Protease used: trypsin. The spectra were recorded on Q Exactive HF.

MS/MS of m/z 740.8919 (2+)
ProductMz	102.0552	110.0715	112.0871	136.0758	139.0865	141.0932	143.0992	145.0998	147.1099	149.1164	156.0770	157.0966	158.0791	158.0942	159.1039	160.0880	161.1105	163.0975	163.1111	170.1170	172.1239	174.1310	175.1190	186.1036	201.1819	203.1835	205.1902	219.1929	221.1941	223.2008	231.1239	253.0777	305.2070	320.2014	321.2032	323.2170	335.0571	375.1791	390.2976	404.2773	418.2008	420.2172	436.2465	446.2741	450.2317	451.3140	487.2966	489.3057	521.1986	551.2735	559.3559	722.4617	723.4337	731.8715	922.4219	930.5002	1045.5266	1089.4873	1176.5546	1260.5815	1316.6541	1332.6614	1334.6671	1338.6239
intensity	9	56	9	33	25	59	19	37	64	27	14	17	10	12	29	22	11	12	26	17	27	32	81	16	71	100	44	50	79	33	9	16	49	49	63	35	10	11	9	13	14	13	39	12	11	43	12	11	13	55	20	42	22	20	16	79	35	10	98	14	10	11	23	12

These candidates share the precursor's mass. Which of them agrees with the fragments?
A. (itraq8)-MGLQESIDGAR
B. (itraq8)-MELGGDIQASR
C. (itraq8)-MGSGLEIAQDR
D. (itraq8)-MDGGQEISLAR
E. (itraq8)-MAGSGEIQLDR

D fits best.

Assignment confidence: near certain, 99%
Ions assigned: y1 +R 175.1190 | y4 +SLA 446.2741 | y5 +I 559.3559 | y9 930.5002 | y10 +D 1045.5266 | b6 922.4219 | y1-NH3 158.0942 | imm. E 102.0552 | imm. R-NH3 112.0871